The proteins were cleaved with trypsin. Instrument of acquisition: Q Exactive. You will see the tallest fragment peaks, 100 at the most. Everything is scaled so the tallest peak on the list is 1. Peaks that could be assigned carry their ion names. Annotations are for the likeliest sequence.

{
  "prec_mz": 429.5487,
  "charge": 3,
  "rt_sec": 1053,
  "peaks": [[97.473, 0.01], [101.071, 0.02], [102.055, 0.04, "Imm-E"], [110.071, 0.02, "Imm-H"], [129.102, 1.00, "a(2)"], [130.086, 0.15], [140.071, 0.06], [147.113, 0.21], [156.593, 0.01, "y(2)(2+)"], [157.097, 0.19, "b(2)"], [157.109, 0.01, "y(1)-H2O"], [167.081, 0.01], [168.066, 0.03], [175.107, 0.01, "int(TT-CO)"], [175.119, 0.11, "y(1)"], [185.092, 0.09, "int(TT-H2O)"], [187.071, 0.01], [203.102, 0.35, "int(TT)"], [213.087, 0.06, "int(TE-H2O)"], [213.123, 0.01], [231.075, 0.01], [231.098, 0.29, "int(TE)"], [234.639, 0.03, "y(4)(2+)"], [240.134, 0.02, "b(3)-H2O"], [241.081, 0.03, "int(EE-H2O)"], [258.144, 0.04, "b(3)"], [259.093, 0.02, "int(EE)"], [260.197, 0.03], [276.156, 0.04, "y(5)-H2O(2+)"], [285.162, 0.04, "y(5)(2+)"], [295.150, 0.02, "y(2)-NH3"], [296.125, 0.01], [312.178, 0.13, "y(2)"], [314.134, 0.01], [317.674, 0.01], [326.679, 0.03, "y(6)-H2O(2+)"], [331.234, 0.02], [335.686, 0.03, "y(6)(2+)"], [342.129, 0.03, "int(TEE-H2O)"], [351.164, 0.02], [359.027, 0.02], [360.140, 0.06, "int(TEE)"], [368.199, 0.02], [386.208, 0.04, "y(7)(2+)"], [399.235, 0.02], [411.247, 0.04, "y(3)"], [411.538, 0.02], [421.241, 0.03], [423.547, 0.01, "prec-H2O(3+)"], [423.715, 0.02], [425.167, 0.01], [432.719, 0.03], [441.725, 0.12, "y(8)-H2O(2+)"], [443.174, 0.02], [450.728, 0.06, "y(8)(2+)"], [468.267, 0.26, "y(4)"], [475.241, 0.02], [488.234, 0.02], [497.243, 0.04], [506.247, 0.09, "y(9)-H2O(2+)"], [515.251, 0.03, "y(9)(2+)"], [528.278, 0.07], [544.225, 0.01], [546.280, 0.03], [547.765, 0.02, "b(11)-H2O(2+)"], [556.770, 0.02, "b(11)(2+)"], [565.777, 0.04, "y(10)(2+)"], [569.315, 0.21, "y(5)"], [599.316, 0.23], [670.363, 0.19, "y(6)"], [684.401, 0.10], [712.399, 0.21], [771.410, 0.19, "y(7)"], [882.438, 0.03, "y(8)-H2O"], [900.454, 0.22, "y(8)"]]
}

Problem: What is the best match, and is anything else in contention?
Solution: GVTEETTTGVHR (confidence 0.99)
Probable second peptide in the scan: RIEEAIK (2+, m/z 429.76): y(1) 147.113, y(2) 260.197, y(3) 331.234, b(3) 399.235, b(4) 528.278, b(5) 599.316, b(6) 712.399